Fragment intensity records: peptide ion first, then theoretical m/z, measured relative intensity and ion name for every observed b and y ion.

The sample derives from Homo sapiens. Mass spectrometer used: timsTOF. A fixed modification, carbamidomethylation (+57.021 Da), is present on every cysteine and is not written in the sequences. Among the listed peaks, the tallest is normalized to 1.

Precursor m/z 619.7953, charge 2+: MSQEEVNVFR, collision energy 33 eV
322.187=0.39[y2+] 347.138=0.36[b3+] 421.256=0.40[y3+] 476.181=0.78[b4+] 535.299=0.84[y4+] 605.224=0.21[b5+] 634.367=0.95[y5+] 704.292=0.12[b6+]
763.410=0.65[y6+] 892.452=1.00[y7+] 917.403=0.28[b8+] 1020.511=0.22[y8+] 1107.543=0.60[y9+]

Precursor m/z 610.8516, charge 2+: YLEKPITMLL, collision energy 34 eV
245.186=0.73[y2+] 277.155=0.13[b2+] 376.226=0.20[y3+] 406.197=0.21[b3+] 534.292=0.19[b4+] 687.411=0.27[y6+] 744.429=0.33[b6+] 815.506=0.22[y7+]
845.477=0.65[b7+] 944.549=0.22[y8+] 976.517=1.00[b8+] 1057.633=0.35[y9+] 1089.601=0.37[b9+]

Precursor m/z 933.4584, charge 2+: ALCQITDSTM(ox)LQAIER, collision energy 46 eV
345.159=0.28[b3+] 417.246=1.00[y3+] 473.218=0.36[b4+] 488.283=0.48[y4+] 586.302=0.18[b5+] 687.349=0.29[b6+] 729.425=0.31[y6+] 876.461=0.38[y7+]
977.508=0.06[y8+] 990.456=0.56[b9+] 1064.541=0.41[y9+] 1179.567=0.19[y10+] 1280.615=0.30[y11+]

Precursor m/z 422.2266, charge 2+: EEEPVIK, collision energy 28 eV
259.092=0.45[b2+] 260.197=0.30[y2+] 359.265=0.06[y3+] 485.188=1.00[b4+] 584.256=0.48[b5+] 697.340=0.51[b6+] 714.403=0.22[y6+]

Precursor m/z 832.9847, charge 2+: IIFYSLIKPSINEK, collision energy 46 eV
374.244=0.72[b3+] 390.198=0.39[y3+] 537.307=0.51[b4+] 624.339=0.37[b5+] 687.367=1.00[y6+] 737.423=0.50[b6+] 815.462=0.19[y7+] 850.507=0.56[b7+]
928.546=0.54[y8+] 1041.630=0.33[y9+] 1128.662=0.54[y10+] 1291.726=0.22[y11+] 1438.794=0.23[y12+]